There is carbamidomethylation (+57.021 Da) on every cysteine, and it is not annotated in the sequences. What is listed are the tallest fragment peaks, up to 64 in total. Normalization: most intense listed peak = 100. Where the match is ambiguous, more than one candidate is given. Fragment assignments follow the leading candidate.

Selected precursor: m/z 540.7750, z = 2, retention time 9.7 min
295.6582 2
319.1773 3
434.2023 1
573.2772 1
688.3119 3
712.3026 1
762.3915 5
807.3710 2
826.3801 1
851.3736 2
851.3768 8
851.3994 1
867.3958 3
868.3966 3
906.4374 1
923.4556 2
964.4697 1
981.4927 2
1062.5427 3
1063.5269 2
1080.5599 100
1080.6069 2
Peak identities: 319.1773 (y3); 434.2023 (y4); 295.6582 (y5^2+); 868.3966 (y7); 981.4927 (y8); 762.3915 (b6); 906.4374 (b8); 573.2772 (y5-NH3); 688.3119 (y6-NH3); 851.3736 (y7-NH3); 964.4697 (y8-NH3); 1080.5599 (precursor)
Plausible peptides:
1. VIYDRDSGR | firm, 99%
Modifications: none
Theoretical neutral mass: 1079.5360 Da
Intensity explained: 83%
Neutral mass: 1079.535 Da
Residues the ladder does not order: Y3-D4, S7-G8

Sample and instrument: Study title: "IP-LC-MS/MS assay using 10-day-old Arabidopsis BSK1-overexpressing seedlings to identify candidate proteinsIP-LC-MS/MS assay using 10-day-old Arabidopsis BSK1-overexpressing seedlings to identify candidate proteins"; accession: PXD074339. Organism(s): Arabidopsis thaliana. The peptides result from digestion with trypsin. Instrument: timsTOF Pro (fragmentation by CID).